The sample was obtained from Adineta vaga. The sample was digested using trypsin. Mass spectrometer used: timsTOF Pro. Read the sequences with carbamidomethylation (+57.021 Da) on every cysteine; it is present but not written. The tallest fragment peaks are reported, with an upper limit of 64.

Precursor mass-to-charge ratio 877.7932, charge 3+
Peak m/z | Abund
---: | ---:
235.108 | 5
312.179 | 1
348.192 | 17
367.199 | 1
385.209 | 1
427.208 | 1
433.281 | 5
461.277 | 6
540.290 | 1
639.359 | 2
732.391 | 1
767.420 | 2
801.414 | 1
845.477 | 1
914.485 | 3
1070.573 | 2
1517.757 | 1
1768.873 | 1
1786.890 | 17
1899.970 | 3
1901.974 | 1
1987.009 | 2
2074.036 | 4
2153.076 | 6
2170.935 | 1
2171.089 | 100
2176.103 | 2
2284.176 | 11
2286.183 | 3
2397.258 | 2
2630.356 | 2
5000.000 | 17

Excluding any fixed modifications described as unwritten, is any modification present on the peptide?
Negative.

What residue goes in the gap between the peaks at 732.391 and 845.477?
For a gap of 113.086, the match is leucine or isoleucine (L/I), with residue mass 113.084.

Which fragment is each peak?
  312.18 y2+
  427.21 y3+
  540.29 y4+
  639.36 y5+
  767.42 y6+
  914.49 y7+
  1070.57 y9+
  1517.76 y13+
  1786.89 y16+
  1899.97 y17+
  1987.01 y18+
  2074.04 y19+
  2171.09 y20+
  2284.18 y21+
  2397.26 y22+
  235.11 b2+
  348.19 b3+
  461.28 b4+
  732.39 b7+
  845.48 b8+
  1768.87 y16-H2O+
  2153.08 y20-H2O+
  433.28 a4+
  385.21 internal-LPSS

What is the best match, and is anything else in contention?
YALLPSSLPATFGNEGVFQVIDHR
Probability: 99%